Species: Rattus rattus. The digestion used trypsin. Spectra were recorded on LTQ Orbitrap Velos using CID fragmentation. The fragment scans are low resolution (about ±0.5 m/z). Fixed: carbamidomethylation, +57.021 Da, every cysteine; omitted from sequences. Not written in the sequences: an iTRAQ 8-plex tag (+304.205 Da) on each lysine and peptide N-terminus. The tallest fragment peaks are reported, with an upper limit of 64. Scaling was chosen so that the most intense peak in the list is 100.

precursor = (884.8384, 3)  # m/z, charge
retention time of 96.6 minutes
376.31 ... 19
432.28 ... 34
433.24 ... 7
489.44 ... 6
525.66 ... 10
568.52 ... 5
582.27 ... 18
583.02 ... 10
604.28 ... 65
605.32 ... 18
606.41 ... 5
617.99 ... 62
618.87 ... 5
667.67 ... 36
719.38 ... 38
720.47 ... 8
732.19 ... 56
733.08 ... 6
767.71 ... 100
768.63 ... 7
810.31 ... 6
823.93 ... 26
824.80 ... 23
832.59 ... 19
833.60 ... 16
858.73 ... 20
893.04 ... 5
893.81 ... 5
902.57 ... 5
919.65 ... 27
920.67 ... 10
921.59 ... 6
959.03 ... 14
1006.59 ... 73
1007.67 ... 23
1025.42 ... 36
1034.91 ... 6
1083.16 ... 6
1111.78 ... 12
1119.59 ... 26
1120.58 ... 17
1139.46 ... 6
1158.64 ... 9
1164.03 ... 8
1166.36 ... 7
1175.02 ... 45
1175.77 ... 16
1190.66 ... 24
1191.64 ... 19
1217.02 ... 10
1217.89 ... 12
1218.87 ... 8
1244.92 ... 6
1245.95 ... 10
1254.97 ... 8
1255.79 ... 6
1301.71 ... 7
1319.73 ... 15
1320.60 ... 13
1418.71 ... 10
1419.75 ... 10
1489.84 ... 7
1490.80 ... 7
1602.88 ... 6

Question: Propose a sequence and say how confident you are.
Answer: AIEKLAVEALSSLDGDLSGR
Probability: 99%
Other possibilities: none in contention

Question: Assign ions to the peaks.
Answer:
432.28: y4
604.28: y6
719.38: y7
832.59: y8
919.65: y9
1006.59: y10
1119.59: y11
1190.66: y12
1319.73: y13
1418.71: y14
1489.84: y15
1602.88: y16
1139.46: y19 2+
376.31: b1
489.44: b2
617.99: b6 2+
667.67: b7 2+
732.19: b8 2+
767.71: b9 2+
823.93: b10 2+
1025.42: b14 2+
1301.71: y13-H2O
1217.89: b6-NH3
858.73: b11-H2O 2+
1158.64: b17-H2O 2+
433.24: y4 13C
605.32: y6 13C
720.47: y7 13C
920.67: y9 13C
1007.67: y10 13C
1120.58: y11 13C
1191.64: y12 13C
1218.87: b6-NH3 13C
1320.60: y13 13C
1419.75: y14 13C
1490.80: y15 13C

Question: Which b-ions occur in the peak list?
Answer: b1, b2, b6, b7, b8, b9, b10 and b14.

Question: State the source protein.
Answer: Creatine kinase B-type (Ckb, P07335, Rattus norvegicus), residues 153 to 172.

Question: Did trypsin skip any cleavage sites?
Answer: 1 altogether: after K4.